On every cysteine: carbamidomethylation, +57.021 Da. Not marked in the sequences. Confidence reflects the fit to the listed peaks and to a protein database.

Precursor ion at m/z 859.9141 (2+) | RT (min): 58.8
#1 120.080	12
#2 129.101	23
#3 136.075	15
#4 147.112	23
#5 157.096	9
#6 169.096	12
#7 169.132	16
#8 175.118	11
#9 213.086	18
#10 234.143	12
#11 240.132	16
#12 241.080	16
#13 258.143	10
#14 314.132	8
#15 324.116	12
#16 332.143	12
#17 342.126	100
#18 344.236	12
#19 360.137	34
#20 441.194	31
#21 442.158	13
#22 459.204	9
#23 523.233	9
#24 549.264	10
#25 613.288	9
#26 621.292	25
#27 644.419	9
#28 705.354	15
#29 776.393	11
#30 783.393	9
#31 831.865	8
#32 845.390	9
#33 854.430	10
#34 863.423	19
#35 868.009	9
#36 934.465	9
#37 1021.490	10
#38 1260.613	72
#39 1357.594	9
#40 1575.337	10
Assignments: {"147.112": "y1", "549.264": "y5", "705.354": "y7", "776.393": "y8", "863.423": "y9", "934.465": "y10", "1021.490": "y11", "1260.613": "y14", "360.137": "b3", "459.204": "b4", "129.101": "y1-H2O", "258.143": "y2-H2O", "241.080": "b2-H2O", "342.126": "b3-H2O", "441.194": "b4-H2O", "332.143": "a3", "157.096": "int GV", "169.096": "int PA", "240.132": "int PAA"}
Interpretation: [Acetyl]-SETVPAASASAGVAAMEK, 0.99
Chemical formula: C71H119N19O28S | Calculated monoisotopic mass: 1717.8193 Da | Intensity explained: 64% | Organism: Homo sapiens | Observed mass: 1717.814 Da | Order not fixed by the main ion series: S1-T3, P5-A7, G12-V13, A14-E17

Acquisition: Species of origin: Homo sapiens. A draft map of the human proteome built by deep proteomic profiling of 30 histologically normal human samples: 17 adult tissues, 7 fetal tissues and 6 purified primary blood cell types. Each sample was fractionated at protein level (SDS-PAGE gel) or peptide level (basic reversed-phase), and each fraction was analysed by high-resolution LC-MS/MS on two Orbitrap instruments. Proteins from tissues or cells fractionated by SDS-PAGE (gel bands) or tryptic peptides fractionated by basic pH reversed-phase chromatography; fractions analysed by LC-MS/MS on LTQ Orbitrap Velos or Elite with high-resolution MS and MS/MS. Experimental condition: clinical group: histologically normal; time: adult; material: ovary; extract: SDS-PAGE gel protein fractionation; method: gel fractionation, LTQ Orbitrap Elite; fraction: 20. The peptides come from proteins digested with trypsin. Fragmentation method: HCD.